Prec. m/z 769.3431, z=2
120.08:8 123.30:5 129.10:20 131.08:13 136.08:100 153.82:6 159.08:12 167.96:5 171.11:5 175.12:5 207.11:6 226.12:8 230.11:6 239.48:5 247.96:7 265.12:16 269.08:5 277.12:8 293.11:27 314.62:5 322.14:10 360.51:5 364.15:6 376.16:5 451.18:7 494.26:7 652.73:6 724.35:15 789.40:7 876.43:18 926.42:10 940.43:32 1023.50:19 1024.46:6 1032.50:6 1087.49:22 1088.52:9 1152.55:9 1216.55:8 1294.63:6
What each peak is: 494.26 [y4]; 724.35 [y6]; 940.43 [y8]; 1087.49 [y9]; 1216.55 [y10]; 159.08 [b2]; 322.14 [b3]; 451.18 [b4]; 129.10 [y1-H2O]; 789.40 [y7-CH4SO]; 876.43 [y8-CH4SO]; 1023.50 [y9-CH4SO]; 131.08 [a2]; 265.12 [YE-CO internal]; 277.12 [EF internal]; 293.11 [YE internal]; 364.15 [AYE internal]; 120.08 [imm. F]; 136.08 [imm. Y]
Sequence: SAYEFSETESM(ox)LK
P(correct): 99%
Chemical formula: C66H100N14O26S; Intensity explained: 73%; Bond coverage: 6 of 12; From protein: Leukotriene A-4 hydrolase (LTA4H, P09960)

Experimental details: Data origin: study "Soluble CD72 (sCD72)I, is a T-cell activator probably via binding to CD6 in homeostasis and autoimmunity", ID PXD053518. The specimen is from Homo sapiens. The study looks for the receptor of soluble CD72 on activated human CD4+ T cells. V5-tagged sCD72 was cross-linked to activated CD4+ T cells from healthy donors, pulled down with anti-V5 beads, and compared with a control pull-down by in-gel digestion and LC-MS/MS. The enzyme used for digestion was trypsin. Measured on Q Exactive HF (HCD).